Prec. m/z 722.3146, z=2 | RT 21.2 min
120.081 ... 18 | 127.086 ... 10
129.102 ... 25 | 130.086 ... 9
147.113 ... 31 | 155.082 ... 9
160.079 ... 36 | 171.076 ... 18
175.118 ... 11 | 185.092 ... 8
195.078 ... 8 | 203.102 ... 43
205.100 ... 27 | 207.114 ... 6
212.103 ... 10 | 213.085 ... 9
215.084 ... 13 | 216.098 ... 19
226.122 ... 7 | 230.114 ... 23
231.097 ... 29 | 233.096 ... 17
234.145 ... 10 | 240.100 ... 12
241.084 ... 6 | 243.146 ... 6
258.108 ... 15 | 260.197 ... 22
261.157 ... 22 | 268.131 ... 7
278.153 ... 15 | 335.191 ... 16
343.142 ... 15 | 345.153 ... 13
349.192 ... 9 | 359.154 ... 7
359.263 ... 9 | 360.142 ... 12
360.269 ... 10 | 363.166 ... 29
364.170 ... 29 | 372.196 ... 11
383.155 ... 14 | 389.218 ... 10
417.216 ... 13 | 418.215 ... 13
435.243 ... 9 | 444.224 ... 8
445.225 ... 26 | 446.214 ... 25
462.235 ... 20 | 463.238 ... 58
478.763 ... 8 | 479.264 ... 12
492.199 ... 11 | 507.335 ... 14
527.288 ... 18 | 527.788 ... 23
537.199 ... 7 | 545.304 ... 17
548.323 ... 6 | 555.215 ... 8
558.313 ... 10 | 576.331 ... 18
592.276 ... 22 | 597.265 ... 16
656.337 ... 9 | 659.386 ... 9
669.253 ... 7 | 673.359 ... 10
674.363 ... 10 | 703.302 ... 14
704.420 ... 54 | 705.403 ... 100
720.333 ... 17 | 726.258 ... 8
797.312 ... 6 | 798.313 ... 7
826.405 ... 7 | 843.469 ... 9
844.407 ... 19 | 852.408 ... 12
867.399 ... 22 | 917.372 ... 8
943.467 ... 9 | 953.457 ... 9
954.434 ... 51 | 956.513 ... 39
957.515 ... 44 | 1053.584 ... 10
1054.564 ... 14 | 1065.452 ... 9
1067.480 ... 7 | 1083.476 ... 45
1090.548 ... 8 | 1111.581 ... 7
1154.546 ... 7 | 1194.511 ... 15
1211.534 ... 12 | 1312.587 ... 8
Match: MTQESFQENAMK
Confidence in the match: 0.99
Modifications: none
Formula: C59H94N16O22S2
Explained intensity: 32%
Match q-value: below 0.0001
Protein's organism: Bos taurus
Ion assignments: 147.11 = y1; 278.15 = y2; 349.19 = y3; 463.24 = y4; 592.28 = y5; 720.33 = y6; 867.40 = y7; 954.43 = y8; 1083.48 = y9; 1211.53 = y10; 1312.59 = y11; 233.10 = b2; 129.10 = y1-H2O; 130.09 = y1-NH3; 445.23 = y4-H2O; 703.30 = y6-NH3; 1194.51 = y10-NH3; 597.27 = y10-H2O^2; 215.08 = b2-H2O; 343.14 = b3-H2O; 205.10 = a2; 345.15 = internal SFQ-H2O; 359.15 = internal TQE; 363.17 = internal SFQ; 120.08 = imm. F

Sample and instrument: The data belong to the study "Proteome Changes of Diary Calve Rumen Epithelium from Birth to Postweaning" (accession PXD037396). The sample originates from Bos taurus. Conditions of this sample: strain: Holstein; material: rumen epithelium. Protein cleavage by trypsin. Tandem mass spectra were obtained on Q Exactive HF by means of HCD fragmentation.